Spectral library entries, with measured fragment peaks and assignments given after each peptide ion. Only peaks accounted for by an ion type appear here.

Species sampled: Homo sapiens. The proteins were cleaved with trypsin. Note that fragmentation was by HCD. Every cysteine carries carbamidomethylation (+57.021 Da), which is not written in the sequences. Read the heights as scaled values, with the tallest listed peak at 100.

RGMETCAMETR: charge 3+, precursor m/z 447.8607
102.055:14 E immonium
104.053:23 M immonium
133.043:58 C(cam) immonium
158.092:9 y1-NH3
175.090:11 AM-CO internal
175.119:28 y1
203.085:4 AM internal
259.140:10 y2-NH3
262.086:8 TC internal
268.628:4 y4++
276.166:58 y2
279.128:12 b5-H2O++
317.173:13 a3
345.171:32 b3
387.198:4 y3-H2O
405.208:60 y3
446.215:20 a4
474.212:64 b4
536.249:94 y4
557.248:43 b5-H2O
575.259:44 b5
607.285:100 y5
707.294:8 a6
717.275:3 b6-H2O
735.286:24 b6
750.291:3 y6-NH3
767.315:25 y6
778.328:13 a7
806.327:19 b7
868.365:3 y7
P(correct): 99%